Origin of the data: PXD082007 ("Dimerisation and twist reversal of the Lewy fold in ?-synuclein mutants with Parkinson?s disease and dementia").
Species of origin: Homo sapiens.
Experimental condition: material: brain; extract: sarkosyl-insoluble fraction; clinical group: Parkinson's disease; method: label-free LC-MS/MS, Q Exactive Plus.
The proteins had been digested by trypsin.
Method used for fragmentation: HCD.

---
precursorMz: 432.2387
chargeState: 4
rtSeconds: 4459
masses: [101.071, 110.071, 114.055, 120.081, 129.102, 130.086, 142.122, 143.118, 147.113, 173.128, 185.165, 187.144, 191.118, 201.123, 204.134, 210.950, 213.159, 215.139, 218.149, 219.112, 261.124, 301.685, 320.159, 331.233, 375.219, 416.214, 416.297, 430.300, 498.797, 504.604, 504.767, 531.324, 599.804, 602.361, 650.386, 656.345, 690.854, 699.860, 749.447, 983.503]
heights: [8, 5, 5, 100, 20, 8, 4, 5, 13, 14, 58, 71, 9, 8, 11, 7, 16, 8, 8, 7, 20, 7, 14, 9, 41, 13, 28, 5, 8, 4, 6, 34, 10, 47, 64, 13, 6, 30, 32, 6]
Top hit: TILSLMTREKHPDGK
Probability: 99%
Runners-up: none
PTMs: none
Cleavages seen: 7 of 14
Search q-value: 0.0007
Source protein: ATP-citrate synthase (ACLY, P53396)
Organism: Homo sapiens
Order not fixed by the main ion series: T1-I2, M6-H11, P12-D13
Peak labels:
ion	m/z
immonium H	110.071
y(1)-H2O	129.102
y(1)-NH3	130.086
y(1)	147.113
a(2)	187.144
y(2)	204.134
b(2)	215.139
y(4)	416.214
y(13)^3+	504.604
y(10)^2+	599.804
y(11)^2+	656.345
y(12)-H2O^2+	690.854
y(12)^2+	699.860